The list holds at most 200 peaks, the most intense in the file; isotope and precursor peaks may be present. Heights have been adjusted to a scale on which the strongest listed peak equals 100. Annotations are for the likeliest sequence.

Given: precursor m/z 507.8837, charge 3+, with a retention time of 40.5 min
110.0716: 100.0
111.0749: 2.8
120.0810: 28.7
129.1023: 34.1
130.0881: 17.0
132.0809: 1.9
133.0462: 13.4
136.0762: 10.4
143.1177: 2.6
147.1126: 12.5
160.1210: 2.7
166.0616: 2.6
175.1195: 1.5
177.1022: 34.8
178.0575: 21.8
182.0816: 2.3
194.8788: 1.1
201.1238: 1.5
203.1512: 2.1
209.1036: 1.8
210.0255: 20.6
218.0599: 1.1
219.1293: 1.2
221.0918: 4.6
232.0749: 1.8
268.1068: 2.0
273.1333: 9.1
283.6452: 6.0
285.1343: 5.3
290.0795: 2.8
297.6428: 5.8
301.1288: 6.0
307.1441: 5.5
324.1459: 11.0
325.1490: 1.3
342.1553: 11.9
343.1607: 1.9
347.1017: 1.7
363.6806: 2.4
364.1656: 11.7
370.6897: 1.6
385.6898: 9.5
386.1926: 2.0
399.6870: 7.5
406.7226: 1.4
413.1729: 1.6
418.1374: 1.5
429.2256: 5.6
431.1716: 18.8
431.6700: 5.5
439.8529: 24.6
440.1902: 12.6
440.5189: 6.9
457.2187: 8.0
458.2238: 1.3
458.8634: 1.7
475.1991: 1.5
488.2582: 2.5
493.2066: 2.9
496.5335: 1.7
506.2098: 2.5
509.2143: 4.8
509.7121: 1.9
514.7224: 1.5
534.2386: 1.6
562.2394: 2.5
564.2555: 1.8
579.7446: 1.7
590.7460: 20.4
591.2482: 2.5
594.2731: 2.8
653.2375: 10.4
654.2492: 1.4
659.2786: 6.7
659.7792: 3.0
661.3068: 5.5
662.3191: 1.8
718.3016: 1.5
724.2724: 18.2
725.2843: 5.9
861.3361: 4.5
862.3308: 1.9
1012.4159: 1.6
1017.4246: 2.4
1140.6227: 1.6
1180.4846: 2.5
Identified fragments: y1 +K (147.1126) | y2 +C[+57.0215] (307.1441) | y3 +G (364.1656) | y4 +E (493.2066) | y5 +C[+57.0215] (653.2375) | y6 +A (724.2724) | y7 +H (861.3361) | y7++ (431.1716) | y9 +GV (1017.4246) | y10 +Y (1180.4846) | y10++ (590.7460) | y11++ +H (659.2786) | y11+++ (439.8529) | b3 +GFH (342.1553) | b5 +YG (562.2394) | b6 +V (661.3068) | b7++ +H (399.6870) | b10++ +AC[+57.0215]E (579.7446) | y1-H2O (129.1023) | y1-NH3 (130.0881) | y4-H2O (475.1991) | b3-H2O (324.1459) | b9-H2O++ (506.2098) | a2 (177.1022) | int. HA (209.1036) | int. GC[+57.0215] (218.0599) | int. YG (221.0918) | int. AC[+57.0215] (232.0749) | int. HY-CO (273.1333) | int. FH (285.1343) | int. C[+57.0215]E (290.0795) | int. HY (301.1288) | int. C[+57.0215]EG (347.1017) | int. AC[+57.0215]EG (418.1374) | int. HYGV (457.2187) | Imm-H (110.0716) | Imm-F (120.0810) | Imm-Y (136.0762) | Imm-H isotope (111.0749) | b3-H2O isotope (325.1490) | b3 isotope (343.1607) | y7++ isotope (431.6700) | y11+++ isotope (440.1902) | int. HYGV isotope (458.2238) | y10++ isotope (591.2482) | y11++ isotope (659.7792)
First choice: GFHYGVHAC[+57.0215]EGC[+57.0215]K
Match confidence: very strong
Close rivals: none
Mods: carbamidomethylation on C9 and carbamidomethylation on C12
Chemical formula: C65H92N20O19S2
Mass error: +0.2 ppm
Intensity explained: 76%
Bonds covered: 11 of 12
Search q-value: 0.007
Observed mass: 1520.629 Da
Cleavage: one end was not made by the enzyme
Stretches of unproven order: G1-F2

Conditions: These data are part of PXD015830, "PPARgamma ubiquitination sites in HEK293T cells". Source species: Homo sapiens. Sample details: strain: HEK293T. The sample was digested using trypsin. Tandem mass spectra were obtained on Q Exactive.